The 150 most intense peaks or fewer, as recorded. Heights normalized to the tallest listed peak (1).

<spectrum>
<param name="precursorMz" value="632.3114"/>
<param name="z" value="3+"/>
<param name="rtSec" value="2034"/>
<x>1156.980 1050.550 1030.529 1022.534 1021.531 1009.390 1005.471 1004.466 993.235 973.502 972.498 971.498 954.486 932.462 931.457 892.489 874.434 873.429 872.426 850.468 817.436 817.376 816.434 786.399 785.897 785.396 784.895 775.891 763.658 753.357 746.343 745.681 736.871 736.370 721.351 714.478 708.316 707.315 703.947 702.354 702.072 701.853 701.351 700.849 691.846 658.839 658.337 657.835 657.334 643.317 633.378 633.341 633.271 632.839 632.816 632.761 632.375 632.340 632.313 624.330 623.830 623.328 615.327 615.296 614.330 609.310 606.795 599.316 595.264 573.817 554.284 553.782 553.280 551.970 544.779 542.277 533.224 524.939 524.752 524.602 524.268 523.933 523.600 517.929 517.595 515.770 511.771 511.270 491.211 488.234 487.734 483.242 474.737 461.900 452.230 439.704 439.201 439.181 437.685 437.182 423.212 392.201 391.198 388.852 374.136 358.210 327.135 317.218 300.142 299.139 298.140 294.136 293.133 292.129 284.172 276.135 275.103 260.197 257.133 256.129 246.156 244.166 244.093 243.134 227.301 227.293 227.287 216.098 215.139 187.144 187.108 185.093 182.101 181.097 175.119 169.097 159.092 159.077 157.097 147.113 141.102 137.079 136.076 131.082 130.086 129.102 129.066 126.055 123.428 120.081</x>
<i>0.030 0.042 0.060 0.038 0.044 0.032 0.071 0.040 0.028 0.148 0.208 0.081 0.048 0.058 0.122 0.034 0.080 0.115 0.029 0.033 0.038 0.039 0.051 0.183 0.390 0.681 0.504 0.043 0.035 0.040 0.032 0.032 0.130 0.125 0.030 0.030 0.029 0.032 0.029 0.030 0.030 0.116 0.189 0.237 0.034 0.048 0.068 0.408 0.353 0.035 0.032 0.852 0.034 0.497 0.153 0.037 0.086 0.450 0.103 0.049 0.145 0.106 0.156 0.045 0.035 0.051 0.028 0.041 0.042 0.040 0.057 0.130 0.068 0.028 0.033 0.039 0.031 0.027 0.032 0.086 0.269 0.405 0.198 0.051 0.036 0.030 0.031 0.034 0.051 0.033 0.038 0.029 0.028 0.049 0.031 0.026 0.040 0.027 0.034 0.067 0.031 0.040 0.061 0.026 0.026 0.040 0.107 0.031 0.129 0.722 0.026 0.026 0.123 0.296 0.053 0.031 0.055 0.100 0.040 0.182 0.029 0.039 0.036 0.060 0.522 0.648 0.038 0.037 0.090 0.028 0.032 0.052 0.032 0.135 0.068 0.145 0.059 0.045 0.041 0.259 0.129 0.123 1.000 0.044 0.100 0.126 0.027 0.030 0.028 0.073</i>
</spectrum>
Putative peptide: YYPASPWVDNSRTPNK
Probability correct: 0.90
Elemental formula: C86H123N23O26
Theoretical neutral mass: 1893.9010 Da
Mass error: +6.0 ppm
Share of listed intensity explained: 35%
Bonds covered: 10 of 15
Residues whose order the peaks leave open: P6-W7, N10-T13
Peak identities: 147.113: y1, 131.082: y2^2, 358.210: y3, 816.434: y7, 931.457: y8, 1030.529: y9, 515.770: y9^2, 657.334: y11^2, 700.849: y12^2, 736.370: y13^2, 784.895: y14^2, 523.600: y14^3, 327.135: b2, 129.102: y1-H2O, 130.086: y1-NH3, 691.846: y12-H2O^2, 775.891: y14-H2O^2, 299.139: a2, 632.313: parent^3, 256.129: internal PAS, 136.076: Imm-Y, 159.092: Imm-W, 137.079: Imm-Y 13C, 257.133: internal PAS 13C, 300.142: a2 13C, 657.835: y11^2 13C, 658.337: y11^2 13C2, 658.839: y11^2 13C3, 701.351: y12^2 13C, 701.853: y12^2 13C2, 702.354: y12^2 13C3, 736.871: y13^2 13C, 817.436: y7 13C, 932.462: y8 13C
Another precursor seems to contribute: YQVSWSLDHK (2+, m/z 631.81): 284.172: y2, 292.129: b2, 391.198: b3, 599.316: y5, 785.396: y6, 872.426: y7, 971.498: y8

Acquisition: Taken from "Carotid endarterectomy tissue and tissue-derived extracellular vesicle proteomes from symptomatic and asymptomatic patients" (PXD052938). The biological material was derived from Homo sapiens. Enzyme: trypsin. Instrument used: Orbitrap Exploris 480. Fragmentation used: HCD.